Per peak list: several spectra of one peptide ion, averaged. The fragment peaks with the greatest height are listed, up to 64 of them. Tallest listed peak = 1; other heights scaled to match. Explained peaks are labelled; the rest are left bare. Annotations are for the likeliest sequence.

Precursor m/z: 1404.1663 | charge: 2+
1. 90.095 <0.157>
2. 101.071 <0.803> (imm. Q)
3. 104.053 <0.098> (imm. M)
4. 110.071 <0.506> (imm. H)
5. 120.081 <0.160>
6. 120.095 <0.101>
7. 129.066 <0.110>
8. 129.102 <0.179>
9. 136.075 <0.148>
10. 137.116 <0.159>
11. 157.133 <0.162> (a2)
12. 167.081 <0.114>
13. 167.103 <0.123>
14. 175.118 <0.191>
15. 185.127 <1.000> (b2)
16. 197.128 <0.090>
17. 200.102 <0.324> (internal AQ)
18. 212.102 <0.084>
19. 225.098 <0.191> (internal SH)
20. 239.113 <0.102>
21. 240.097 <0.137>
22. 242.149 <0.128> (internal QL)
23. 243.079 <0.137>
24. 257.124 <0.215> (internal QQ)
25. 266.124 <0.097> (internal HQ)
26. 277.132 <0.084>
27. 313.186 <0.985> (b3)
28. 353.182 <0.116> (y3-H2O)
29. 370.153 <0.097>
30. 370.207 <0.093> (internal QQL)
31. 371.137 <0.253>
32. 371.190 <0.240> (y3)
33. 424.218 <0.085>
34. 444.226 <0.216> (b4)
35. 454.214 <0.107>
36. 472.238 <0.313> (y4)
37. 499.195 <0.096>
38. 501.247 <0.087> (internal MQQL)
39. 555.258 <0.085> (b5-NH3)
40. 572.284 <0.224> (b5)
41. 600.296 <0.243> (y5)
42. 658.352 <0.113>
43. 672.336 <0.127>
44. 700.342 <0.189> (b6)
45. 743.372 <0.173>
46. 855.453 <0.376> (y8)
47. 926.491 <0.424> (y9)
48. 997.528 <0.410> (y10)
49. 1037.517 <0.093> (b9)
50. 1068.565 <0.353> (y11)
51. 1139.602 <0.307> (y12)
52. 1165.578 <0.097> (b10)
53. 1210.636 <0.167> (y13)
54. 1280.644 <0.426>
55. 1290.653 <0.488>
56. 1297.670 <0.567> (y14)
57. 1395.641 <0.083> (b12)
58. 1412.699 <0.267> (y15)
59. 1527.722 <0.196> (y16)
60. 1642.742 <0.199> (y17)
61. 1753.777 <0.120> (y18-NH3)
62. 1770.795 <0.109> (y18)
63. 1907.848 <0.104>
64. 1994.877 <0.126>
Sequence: LAQMQQLSHQDDDSAAAAALAAQTGER[Label:13C(6)15N(4)]
Confidence in the match: 0.99
Alternative assignments: nothing close
Modifications: a heavy SILAC label on R27 | Formula: C107[13C]6H185N33[15N]4O44S | Intensity explained: 70% | Cleavages seen: 19 of 26 | Source protein: Protein translocase subunit SecA (secA, P10408) | Organism: Escherichia coli

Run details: The specimen is from Escherichia coli. Fragmentation was carried out by HCD.